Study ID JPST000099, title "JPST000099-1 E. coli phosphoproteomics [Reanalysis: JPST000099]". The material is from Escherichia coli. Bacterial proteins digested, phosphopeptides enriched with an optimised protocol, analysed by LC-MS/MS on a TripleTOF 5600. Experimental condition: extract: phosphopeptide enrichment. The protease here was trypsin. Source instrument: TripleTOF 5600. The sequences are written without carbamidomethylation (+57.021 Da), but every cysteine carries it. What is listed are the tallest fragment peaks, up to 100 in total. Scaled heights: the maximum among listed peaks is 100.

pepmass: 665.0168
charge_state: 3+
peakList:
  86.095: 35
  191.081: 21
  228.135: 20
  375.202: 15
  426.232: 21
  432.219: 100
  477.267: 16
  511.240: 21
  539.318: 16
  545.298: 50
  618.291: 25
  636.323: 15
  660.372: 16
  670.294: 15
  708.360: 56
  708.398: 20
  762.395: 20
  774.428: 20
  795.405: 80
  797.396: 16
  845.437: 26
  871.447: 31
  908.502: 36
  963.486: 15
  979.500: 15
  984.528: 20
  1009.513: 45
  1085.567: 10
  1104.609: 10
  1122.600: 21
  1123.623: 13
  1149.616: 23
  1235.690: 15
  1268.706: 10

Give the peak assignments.
y3 +AER	375.202
y4 +G	432.219
y5 +L	545.298
y6 +Y	708.360
y7 +S	795.405
y9 +TL	1009.513
y10 +L	1122.600
y11 +L	1235.690
y15^2	774.428
b9	871.447
b10 +L	984.528
b11 +T	1085.567
y10-H2O	1104.609
b7-NH3	670.294
internal LN	228.135
internal PGSAL	426.232
internal LSYL	477.267
internal PGSALL	539.318
imm L/I	86.095

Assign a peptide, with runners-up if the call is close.
SMLNPGSALLTLSYLGAER - 99%